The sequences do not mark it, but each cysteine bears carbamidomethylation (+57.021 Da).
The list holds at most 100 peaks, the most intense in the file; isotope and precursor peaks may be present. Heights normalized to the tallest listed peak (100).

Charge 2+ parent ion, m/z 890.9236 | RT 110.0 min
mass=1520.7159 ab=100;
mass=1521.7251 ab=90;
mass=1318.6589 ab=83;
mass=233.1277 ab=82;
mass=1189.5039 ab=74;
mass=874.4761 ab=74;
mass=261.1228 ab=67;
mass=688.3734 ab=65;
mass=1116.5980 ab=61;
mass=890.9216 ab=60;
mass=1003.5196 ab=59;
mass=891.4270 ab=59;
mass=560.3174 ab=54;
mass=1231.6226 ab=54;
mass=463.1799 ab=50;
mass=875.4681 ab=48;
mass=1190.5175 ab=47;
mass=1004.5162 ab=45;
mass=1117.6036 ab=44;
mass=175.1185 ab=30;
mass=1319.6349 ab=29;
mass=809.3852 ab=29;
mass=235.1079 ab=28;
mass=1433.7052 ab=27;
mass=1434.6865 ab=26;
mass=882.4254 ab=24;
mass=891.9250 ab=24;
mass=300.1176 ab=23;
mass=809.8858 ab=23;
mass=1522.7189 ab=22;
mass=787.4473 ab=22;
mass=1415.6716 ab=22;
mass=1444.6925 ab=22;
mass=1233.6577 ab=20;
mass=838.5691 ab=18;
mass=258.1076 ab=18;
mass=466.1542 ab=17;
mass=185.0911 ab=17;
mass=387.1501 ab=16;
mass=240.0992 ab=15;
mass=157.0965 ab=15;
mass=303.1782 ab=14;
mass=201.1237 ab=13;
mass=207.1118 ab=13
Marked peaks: 175.1185 is y1 +R; 303.1782 is y2 +Q; 560.3174 is y5 +GSL; 688.3734 is y6 +Q; 787.4473 is y7 +V; 874.4761 is y8 +S; 1003.5196 is y9 +E; 1116.5980 is y10 +L; 1231.6226 is y11 +D; 1318.6589 is y12 +S; 1433.7052 is y13 +S[+27.9949]; 1520.7159 is y14 +S; 809.3852 is y15++ +P; 261.1228 is b2 +YP; 463.1799 is b4 +SS[+27.9949]; 1415.6716 is y13-H2O; 233.1277 is a2; 890.9216 is precursor++; 157.0965 is internal-PS-CO; 185.0911 is internal-PS; 201.1237 is internal-SL; 300.1176 is internal-PSS[+27.9949]; 387.1501 is internal-PSS[+27.9949]S; 809.8858 is y15++ isotope; 891.4270 is precursor++ isotope; 891.9250 is precursor++ 2nd isotope; 1004.5162 is y9 isotope; 1117.6036 is y10 isotope; 1521.7251 is y14 isotope; 1522.7189 is y14 2nd isotope
Proposed peptide: YPSS[+27.9949]SDLESVQGSLQR
Estimated confidence: medium, 75%
Lower-ranked matches: YPS[+27.9949]SSDLESVQGSLQR - very low, 15%
Same sequence; the site is what is uncertain.
Observed mass: 1779.833 Da

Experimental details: Digestion: trypsin. What were the spectra measured on? Q Exactive HF.